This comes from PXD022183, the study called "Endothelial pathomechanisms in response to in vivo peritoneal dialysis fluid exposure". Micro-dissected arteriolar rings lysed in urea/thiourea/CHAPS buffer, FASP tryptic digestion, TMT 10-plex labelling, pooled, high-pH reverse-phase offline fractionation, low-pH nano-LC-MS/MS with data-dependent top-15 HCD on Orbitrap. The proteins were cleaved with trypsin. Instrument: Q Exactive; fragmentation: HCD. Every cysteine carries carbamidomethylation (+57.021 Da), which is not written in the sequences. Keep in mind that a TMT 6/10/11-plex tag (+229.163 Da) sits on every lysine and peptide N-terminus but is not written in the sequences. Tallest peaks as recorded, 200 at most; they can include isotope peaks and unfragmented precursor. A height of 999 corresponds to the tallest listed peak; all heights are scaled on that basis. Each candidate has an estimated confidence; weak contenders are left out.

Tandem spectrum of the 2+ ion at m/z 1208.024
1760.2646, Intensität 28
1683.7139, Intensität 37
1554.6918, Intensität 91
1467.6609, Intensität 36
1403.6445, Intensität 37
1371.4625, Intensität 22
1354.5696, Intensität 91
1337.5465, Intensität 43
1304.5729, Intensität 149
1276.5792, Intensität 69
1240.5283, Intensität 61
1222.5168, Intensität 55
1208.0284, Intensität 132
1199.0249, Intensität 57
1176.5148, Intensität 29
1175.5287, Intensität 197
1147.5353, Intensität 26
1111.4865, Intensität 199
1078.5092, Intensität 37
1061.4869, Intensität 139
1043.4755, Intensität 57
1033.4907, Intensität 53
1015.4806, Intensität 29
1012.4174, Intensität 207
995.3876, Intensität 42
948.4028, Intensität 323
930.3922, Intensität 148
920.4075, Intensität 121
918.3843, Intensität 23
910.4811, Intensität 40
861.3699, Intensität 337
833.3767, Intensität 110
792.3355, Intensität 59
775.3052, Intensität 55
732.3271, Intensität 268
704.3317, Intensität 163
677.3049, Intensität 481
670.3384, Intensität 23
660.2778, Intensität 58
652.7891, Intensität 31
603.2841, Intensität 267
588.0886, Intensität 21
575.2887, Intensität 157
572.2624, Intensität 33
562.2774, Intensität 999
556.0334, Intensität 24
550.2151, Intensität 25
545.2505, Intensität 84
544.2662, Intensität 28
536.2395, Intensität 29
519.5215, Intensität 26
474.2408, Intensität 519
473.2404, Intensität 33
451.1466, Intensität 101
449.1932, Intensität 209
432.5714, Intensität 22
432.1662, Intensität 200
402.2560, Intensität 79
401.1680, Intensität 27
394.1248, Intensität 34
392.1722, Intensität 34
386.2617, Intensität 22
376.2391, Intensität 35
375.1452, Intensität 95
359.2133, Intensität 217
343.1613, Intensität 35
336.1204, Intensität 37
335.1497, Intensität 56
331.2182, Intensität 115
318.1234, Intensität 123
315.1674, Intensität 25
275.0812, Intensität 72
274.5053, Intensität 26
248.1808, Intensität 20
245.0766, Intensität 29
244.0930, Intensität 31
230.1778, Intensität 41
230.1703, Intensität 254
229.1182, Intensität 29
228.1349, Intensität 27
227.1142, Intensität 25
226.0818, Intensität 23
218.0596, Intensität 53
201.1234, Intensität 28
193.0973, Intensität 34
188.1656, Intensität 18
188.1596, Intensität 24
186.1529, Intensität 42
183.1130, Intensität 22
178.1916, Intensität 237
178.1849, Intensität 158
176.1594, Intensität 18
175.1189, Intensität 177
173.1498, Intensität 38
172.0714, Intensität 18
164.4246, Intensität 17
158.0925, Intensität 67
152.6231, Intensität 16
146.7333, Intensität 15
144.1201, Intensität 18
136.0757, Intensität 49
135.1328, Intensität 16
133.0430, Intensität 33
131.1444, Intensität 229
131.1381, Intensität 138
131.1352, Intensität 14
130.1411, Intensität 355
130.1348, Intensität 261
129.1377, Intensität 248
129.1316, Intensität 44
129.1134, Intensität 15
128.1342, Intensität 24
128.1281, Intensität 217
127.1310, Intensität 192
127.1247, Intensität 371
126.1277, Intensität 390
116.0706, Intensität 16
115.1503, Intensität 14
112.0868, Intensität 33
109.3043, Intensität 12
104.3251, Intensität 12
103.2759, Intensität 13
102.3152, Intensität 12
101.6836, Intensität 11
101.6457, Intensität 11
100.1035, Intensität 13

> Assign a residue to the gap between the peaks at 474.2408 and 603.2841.
The difference is 129.0433, which corresponds to glutamate (E), residue mass 129.0426.

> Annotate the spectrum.
R-NH3 immonium 112.0868, reporter ion 126.1277, reporter ion 127.1247, reporter ion 127.1310, reporter ion 128.1281, reporter ion 128.1342, R immonium 129.1134, reporter ion 129.1316, reporter ion 129.1377, reporter ion 130.1348, reporter ion 130.1411, reporter ion 131.1352, reporter ion 131.1381, reporter ion 131.1444, C(cam) immonium 133.0430, Y immonium 136.0757, y1-NH3 158.0925, y1 175.1189, internal SL-H2O 183.1130, internal SL 201.1234, internal GC 218.0596, internal NE-H2O 226.0818, internal LN 228.1349, internal EV 229.1182, cleaved tag 230.1703, internal NE 244.0930, internal DE 245.0766, internal GGC 275.0812, internal SLN 315.1674, y2-NH3 318.1234, a1 331.2182, y2 335.1497, internal GYD 336.1204, internal NEV 343.1613, b1 359.2133, y3-NH3 375.1452, y3 392.1722, internal YDD 394.1248, internal DDIG 401.1680, y4-NH3 432.1662, y4 449.1932, internal GYDD 451.1466, b2 474.2408, y5-NH3 545.2505, y5 562.2774, a3 575.2887, b3 603.2841, y6-NH3 660.2778, y6 677.3049, a4 704.3317, b4 732.3271, y7-NH3 775.3052, y7 792.3355, a5 833.3767, b5 861.3699, a6 920.4075, b6-H2O 930.3922, b6 948.4028, y9-NH3 995.3876, y9 1012.4174, a7 1033.4907, b7-H2O 1043.4755, b7 1061.4869, y10 1111.4865, a8 1147.5353, b8 1175.5287, parent-H2O++ 1199.0249, parent++ 1208.0284, y11-H2O 1222.5168, y11 1240.5283, a9 1276.5792, b9 1304.5729, y12-NH3 1337.5465, y12 1354.5696, b10 1403.6445, y13 1467.6609, y14 1554.6918

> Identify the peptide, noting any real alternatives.
EDEEESLNEVGYDDIGGCR, probability 0.99